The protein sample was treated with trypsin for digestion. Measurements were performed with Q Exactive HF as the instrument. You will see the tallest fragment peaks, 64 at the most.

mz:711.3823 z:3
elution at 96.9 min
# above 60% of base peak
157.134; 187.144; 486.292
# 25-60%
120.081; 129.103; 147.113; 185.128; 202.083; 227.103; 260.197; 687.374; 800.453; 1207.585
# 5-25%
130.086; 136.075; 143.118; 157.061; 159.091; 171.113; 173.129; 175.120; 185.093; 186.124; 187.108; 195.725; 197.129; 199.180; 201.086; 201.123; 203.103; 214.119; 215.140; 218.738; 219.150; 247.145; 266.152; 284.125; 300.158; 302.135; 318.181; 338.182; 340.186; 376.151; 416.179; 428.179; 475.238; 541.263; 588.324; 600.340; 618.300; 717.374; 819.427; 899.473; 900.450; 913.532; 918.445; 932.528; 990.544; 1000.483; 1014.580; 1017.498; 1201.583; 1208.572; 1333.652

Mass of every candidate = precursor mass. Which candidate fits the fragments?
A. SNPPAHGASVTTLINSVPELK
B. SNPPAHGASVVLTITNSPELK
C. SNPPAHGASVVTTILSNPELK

Chosen: C (SNPPAHGASVVTTILSNPELK).

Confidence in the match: 99%
Identified fragments: 129.103 y1-H2O, 130.086 y1-NH3, 147.113 y1, 202.083 b2, 260.197 y2, 266.152 PPA internal, 340.186 PEL internal, 428.179 SNPE internal, 486.292 y4, 600.340 y5, 687.374 y6, 800.453 y7, 913.532 y8, 918.445 b10, 1000.483 b11-NH3, 1014.580 y9, 1201.583 b13-H2O